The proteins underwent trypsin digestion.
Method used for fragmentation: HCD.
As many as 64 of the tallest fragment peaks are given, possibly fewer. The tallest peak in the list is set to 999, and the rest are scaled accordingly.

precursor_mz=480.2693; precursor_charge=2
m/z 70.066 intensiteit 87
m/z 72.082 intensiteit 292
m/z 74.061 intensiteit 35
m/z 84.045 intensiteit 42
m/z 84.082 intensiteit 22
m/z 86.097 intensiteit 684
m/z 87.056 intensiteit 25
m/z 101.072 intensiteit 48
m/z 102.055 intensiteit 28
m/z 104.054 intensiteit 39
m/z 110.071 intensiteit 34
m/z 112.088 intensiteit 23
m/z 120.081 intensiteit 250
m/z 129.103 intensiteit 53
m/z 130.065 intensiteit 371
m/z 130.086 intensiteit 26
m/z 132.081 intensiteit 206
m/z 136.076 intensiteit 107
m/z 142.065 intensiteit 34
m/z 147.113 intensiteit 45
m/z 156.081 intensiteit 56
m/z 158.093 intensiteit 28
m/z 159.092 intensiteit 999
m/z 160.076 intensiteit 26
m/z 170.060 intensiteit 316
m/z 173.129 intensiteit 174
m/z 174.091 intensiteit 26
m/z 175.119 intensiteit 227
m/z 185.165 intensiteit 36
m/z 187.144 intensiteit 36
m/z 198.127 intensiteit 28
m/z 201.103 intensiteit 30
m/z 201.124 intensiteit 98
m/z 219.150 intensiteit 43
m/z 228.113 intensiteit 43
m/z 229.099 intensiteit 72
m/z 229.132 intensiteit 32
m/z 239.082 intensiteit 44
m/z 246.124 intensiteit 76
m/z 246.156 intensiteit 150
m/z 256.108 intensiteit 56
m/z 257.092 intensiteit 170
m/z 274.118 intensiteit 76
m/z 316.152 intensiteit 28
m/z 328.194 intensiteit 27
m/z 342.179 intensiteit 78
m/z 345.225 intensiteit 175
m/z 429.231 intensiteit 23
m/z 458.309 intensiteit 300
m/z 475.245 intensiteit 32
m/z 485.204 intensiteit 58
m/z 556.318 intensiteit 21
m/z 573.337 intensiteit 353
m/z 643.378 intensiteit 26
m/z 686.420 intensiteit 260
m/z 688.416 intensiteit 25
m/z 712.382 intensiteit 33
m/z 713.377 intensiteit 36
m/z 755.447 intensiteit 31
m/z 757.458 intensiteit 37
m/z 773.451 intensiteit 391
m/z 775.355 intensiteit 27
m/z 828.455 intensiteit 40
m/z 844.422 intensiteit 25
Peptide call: WSLDLVAR [99%]
Mods: none
Theoretical neutral mass: 958.5236 Da
Precursor error: +0.4 ppm
Matched intensity: 61%
Backbone bonds with an ion: 7 of 7
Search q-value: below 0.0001
Residues the ladder does not order: none
Interpreted peaks: immonium W at 159.092; immonium L/I at 86.097; y7 at 773.451; y5 at 573.337; y4 at 458.309; immonium V at 72.082; y6 at 686.420; y1 at 175.119; y3 at 345.225; int. SL-CO at 173.129; y2 at 246.156; int. SL at 201.124; b2 at 274.118; a2 at 246.124; b2-H2O at 256.108; y2-NH3 at 229.132; y7-H2O at 755.447; y1-NH3 at 158.093; int. SLD at 316.152; y3-NH3 at 328.194; immonium R-NH3 at 112.088